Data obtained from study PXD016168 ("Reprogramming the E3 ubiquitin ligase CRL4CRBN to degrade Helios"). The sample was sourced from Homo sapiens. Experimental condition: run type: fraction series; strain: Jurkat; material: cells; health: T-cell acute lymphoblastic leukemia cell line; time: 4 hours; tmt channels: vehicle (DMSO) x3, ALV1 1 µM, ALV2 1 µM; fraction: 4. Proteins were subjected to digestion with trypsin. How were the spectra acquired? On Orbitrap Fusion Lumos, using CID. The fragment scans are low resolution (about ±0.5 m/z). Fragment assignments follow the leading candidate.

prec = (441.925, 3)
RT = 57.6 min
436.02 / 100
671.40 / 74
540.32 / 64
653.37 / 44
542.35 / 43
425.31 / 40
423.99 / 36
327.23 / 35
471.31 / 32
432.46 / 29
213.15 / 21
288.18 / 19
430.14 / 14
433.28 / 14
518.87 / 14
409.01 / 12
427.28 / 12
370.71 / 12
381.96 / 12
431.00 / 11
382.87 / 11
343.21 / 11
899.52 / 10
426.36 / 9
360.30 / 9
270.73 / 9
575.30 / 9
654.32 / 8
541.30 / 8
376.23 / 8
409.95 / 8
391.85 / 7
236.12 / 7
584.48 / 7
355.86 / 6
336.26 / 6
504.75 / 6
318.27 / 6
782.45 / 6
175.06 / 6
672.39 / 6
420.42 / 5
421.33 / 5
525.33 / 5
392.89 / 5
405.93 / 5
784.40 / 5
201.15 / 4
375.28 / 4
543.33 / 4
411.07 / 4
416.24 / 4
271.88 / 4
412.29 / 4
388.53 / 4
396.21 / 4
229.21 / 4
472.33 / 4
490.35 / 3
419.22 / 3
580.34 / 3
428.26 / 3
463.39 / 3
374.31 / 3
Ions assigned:
175.06: y1 +R
288.18: y2 +L
425.31: y3 +H
540.32: y4 +D
270.73: y4++
653.37: y5 +L
327.23: y5++
782.45: y6 +E
391.85: y6++
427.28: y7++ +A
343.21: b1 +[TMT6plex]-L
471.31: b2 +Q
542.35: b3 +A
671.40: b4 +E
336.26: b4++
784.40: b5 +L
899.52: b6 +D
518.87: b7++ +H
575.30: b8++ +L
525.33: b3-NH3
436.02: precursor-H2O+++
426.36: y3 M+1
472.33: b2 M+1
541.30: y4 M+1
543.33: b3 M+1
654.32: y5 M+1
672.39: b4 M+1
Matches:
  [TMT6plex]-LQAELDHLR (prob. 99%)
Monoisotopic mass: 1322.7509 Da | Intensity explained: 66% | Protein match: Genetic suppressor element 1 (GSE1, Q14687) | Taxon: Homo sapiens | Neutral mass: 1322.753 Da | Residues whose order the peaks leave open: none